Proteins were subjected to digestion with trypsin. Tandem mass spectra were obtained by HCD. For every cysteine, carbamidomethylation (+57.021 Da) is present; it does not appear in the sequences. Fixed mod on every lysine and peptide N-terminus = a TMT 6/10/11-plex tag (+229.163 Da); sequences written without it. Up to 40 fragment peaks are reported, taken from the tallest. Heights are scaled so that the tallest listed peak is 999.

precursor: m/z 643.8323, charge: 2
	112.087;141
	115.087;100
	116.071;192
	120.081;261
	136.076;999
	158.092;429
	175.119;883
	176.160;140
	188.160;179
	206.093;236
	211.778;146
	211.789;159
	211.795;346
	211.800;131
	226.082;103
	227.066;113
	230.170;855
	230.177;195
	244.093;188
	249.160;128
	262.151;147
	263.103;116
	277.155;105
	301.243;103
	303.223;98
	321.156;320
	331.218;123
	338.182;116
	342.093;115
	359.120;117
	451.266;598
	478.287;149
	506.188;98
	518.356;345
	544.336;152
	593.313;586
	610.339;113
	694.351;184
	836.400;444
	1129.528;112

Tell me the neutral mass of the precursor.
From (m/z − 1.00728) × 2 we get 1285.650 Da.

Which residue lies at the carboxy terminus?
Arginine, R.

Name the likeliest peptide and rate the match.
- TFDQDLYR - very strong, 99%

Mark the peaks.
R-NH3 immonium at 112.087, F immonium at 120.081, Y immonium at 136.076, y1-NH3 at 158.092, y1 at 175.119, whole tag at 230.170, internal DQ at 244.093, internal LY-CO at 249.160, internal FD at 263.103, internal LY at 277.155, a1 at 303.223, y2-NH3 at 321.156, b1 at 331.218, y2 at 338.182, internal DQD at 359.120, y3 at 451.266, b2 at 478.287, internal FDQD at 506.188, b3 at 593.313, y5 at 694.351, b5 at 836.400

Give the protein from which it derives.
DNA replication licensing factor MCM4 (dpa, Q26454), residues 220 to 227.